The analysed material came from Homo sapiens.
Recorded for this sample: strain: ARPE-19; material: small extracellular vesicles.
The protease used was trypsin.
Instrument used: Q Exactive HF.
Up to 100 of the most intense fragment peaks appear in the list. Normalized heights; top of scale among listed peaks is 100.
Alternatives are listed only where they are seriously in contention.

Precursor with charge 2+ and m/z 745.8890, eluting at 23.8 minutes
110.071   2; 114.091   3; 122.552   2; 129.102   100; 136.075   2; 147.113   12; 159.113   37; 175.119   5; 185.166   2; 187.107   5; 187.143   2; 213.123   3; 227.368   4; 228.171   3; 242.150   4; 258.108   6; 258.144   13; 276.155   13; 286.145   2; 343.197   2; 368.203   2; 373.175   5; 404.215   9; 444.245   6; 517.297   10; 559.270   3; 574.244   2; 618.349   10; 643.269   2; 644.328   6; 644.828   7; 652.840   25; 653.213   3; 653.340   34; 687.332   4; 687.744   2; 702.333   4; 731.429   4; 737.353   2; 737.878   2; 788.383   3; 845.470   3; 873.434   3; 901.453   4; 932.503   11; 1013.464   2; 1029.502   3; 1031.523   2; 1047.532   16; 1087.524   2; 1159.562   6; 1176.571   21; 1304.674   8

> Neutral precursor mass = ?
1489.763 Da, calculated as (m/z − 1.00728) × 2.

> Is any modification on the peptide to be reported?
No modifications to list.

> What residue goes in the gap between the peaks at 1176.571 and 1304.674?
A residue mass of 128.095, that of lysine (K), matches the observed gap of 128.103.

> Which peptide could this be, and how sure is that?
SVKEDSNLTLQEK 99%

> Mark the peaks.
y1-H2O at 129.102, a2 at 159.113, y11²⁺+i at 653.340, y11²⁺ at 652.840, y10 at 1176.571, y9 at 1047.532, y2-H2O at 258.144, y2 at 276.155, y1 at 147.113, y8 at 932.503, y4 at 517.297, y5 at 618.349, y3 at 404.215, y11 at 1304.674, y11-NH3²⁺+i at 644.828, y11-NH3²⁺ at 644.328, b4 at 444.245, y10-NH3 at 1159.562, QE internal at 258.108, b2 at 187.107, KED internal at 373.175, y6 at 731.429, LQ internal at 242.150, b8 at 873.434, VK internal at 228.171, y7 at 845.470, b5 at 559.270, TLQ internal at 343.197